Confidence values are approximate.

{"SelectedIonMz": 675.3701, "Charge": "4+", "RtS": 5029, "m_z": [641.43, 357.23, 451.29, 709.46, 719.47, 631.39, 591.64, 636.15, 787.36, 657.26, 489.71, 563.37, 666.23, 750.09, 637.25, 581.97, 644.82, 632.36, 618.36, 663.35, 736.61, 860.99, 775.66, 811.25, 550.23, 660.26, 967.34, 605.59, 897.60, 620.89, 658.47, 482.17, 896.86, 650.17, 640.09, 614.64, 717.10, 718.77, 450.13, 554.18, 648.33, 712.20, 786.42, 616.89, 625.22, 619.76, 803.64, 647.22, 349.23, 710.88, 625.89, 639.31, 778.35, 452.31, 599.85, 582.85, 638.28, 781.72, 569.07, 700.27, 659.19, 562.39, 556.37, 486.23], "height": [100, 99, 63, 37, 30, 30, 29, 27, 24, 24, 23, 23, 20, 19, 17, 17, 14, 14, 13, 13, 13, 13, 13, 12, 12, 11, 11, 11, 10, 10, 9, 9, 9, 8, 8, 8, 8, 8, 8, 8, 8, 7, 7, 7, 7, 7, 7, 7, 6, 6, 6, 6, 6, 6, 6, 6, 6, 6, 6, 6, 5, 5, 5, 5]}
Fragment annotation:
451.29,y1 +K(tmtpro)
550.23,y2 +V
736.61,y4 +DA
631.39,y9++
709.46,y11++ +GV
787.36,y13++ +GV
860.99,y14++ +F
641.43,b9++
719.47,b11++ +GV
452.31,y1 isotope
Hits: {"(tmtpro)-VMAENEFGVGVPVETVDAVK(tmtpro)": "90%"}
PTMs: a TMTpro tag on the N-terminus and a TMTpro tag on K20
Chemical formula: C108[13C]14H198N24[15N]4O37S
Precursor mass error: -1.2 ppm
Backbone bonds with an ion: 7 of 19
Precursor neutral mass: 2697.451 Da

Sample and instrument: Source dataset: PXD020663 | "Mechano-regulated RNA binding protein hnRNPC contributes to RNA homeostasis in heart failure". Sample origin: Homo sapiens. FASP tryptic digestion, TMTpro 16-plex or TMT 10-plex labelling, basic reversed-phase prefractionation into 10 concatenated fractions, nanoLC on C18 Orbitrap Fusion Lumos, data-dependent SPS-MS3 reporter quantitation. The peptides result from digestion with trypsin. Setup: Orbitrap Fusion Lumos, CID. Fragment m/z values are accurate only to about 0.5.